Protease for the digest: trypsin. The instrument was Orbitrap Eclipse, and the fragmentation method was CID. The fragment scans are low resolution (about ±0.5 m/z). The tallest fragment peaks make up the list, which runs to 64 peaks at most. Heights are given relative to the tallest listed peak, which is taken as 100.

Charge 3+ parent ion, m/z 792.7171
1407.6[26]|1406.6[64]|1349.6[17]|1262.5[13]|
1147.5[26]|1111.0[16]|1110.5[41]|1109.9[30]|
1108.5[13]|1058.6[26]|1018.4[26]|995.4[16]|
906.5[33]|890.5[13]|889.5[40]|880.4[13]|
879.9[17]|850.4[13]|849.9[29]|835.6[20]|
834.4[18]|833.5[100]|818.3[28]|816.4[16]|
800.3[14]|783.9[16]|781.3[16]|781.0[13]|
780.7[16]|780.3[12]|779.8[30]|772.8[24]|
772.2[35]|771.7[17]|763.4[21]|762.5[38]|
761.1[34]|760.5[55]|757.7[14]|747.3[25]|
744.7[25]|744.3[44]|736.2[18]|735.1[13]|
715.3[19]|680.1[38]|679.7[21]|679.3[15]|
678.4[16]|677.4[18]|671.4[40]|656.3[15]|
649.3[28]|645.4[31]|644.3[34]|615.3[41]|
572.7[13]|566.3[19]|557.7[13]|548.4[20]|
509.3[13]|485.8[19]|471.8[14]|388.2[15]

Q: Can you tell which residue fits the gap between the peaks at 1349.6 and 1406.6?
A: That is a gap of 57.0, so it matches glycine (G) (residue mass 57.0).

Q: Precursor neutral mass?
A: The expression (m/z − 1.00728) × 3 evaluates to 2375.129 Da.

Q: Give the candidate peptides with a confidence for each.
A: [TMTpro]-SWAIAHGSDEEAAETEAAAR
Confidence: 99%

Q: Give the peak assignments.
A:
833.5  b5
1406.6  y14
744.3  b11++
615.3  b9++
889.5  y9
680.1  b10++
762.5  b4
772.2  y15++
779.8  b12++
818.3  y8
649.3  b3
1407.6  y14 isotope
1147.5  y11
1018.4  y10
747.3  y7
763.4  b4 isotope
485.8  b6++
834.4  b5 isotope
879.9  b14++
1349.6  y13
995.4  b16++
388.2  y4
890.5  y9 isotope
557.7  b8++
1262.5  y12

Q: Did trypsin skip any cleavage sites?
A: No missed sites.

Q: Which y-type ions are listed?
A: y4, y7, y8, y9, y10, y11, y12, y13, y14 and y15.

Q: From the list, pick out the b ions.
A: b3, b4, b5, b6, b8, b9, b10, b11, b12, b14 and b16.